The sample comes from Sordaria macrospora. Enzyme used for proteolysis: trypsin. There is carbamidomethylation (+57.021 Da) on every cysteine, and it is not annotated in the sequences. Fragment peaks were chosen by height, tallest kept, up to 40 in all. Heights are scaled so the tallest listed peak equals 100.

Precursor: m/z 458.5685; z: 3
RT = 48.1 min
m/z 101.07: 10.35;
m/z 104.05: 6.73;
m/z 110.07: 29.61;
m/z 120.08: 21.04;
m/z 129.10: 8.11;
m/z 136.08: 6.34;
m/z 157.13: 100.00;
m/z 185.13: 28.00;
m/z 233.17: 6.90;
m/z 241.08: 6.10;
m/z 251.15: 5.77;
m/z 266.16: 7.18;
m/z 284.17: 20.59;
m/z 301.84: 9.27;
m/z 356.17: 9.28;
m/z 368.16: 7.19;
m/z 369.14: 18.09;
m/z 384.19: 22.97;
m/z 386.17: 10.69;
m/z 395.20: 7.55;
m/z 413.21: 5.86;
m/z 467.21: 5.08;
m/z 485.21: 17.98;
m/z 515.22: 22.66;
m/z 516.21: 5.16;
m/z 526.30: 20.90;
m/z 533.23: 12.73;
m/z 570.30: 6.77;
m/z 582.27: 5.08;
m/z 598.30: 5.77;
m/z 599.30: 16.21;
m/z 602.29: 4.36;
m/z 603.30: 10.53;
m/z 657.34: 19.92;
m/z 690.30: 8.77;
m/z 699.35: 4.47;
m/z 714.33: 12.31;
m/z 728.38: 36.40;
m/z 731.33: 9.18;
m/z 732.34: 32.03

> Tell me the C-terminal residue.
It is lysine (K).

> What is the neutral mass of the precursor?
Mass (neutral) 1372.684 Da, computed as (m/z − 1.00728) × 3.

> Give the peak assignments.
284.17 (y2), 413.21 (y3), 526.30 (y4), 657.34 (y5), 728.38 (y6), 386.17 (b3), 533.23 (b4), 129.10 (y1-H2O), 266.16 (y2-H2O), 395.20 (y3-H2O), 241.08 (b2-NH3), 368.16 (b3-H2O), 369.14 (b3-NH3), 515.22 (b4-H2O), 516.21 (b4-NH3), 699.35 (b6-H2O), 101.07 (a1), 157.13 (internal IA-CO), 185.13 (internal IA), 104.05 (imm M), 110.07 (imm H), 120.08 (imm F)

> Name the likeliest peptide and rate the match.
QEQFIAMLEHK (99%)

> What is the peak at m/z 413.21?
The annotation at m/z 413.21 is y3, which stands for the last 3 residues (EHK), charge 1+.

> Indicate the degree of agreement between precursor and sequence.
The mass error is +2.0 ppm, as the calculated m/z is 458.5676.

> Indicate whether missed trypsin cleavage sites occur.
There are none.

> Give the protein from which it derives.
Uncharacterized protein (SMACR_06902, A0A8S8ZYG8), residues 366 to 376.